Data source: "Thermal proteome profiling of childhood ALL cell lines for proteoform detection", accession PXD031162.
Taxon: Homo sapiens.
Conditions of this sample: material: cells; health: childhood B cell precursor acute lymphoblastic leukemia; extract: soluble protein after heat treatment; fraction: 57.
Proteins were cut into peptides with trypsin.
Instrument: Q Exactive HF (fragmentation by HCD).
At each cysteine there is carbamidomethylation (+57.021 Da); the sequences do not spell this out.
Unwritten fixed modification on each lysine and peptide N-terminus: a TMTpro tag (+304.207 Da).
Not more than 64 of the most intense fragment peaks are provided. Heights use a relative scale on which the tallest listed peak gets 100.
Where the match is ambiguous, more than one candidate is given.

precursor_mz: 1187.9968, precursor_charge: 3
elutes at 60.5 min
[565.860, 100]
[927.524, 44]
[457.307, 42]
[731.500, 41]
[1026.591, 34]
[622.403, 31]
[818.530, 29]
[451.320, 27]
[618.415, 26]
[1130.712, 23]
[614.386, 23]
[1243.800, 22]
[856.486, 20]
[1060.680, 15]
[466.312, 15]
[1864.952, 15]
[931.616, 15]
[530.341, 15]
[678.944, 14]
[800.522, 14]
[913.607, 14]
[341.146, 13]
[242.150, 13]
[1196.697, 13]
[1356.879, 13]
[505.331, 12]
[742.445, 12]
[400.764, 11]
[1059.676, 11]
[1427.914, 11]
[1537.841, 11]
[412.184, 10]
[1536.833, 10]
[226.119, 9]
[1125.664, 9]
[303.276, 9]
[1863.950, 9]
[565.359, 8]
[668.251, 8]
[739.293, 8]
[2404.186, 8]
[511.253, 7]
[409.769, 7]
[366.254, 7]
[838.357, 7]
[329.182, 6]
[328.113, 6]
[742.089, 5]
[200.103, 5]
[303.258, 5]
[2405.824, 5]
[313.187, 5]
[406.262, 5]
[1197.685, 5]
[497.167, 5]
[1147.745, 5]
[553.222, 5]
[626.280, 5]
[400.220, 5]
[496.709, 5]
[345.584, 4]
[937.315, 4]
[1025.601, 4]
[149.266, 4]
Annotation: y1 +K = 451.320, y2 +Y = 614.386, y3 +Q = 742.445, y4 +N = 856.486, y5 +A = 927.524, y6 +V = 1026.591, y7 +V = 1125.664, y8 +A = 1196.697, y11 +PQD = 1536.833, y14 +PDD = 1863.950, b1 +T = 406.262, b2 +V = 505.331, b3 +L = 618.415, b4 +L = 731.500, b5 +S = 818.530, b6 +L = 931.616, b7 +Q = 1059.676, b8 +A = 1130.712, b9 +L = 1243.800, b10 +L = 1356.879, b11 +A = 1427.914, b5-H2O = 800.522, b6-H2O = 913.607, int(QA) = 200.103, int(PQ) = 226.119, int(LQ) = 242.150, int(LQA) = 313.187, int(PDD) = 328.113, int(SLQ) = 329.182, int(DPQ) = 341.146, int(SLQA) = 400.220, int(PQDA) = 412.184, int(PQDAV) = 511.253, int(PDDPQ) = 553.222, int(PDDPQD) = 668.251, y11 isotope = 1537.841, y14 isotope = 1864.952
Proposed peptide: TVLLSLQALLAAAEPDDPQDAVVANQYK (99%)
Mods: only the fixed ones; Elemental formula: C147[13C]14H263N35[15N]4O50; Calculated monoisotopic mass: 3560.9587 Da; Bond coverage: 21 of 27; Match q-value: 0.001; Precursor neutral mass: 3560.969 Da; Residues the ladder does not order: A12-E14, P15-D17, P18-D20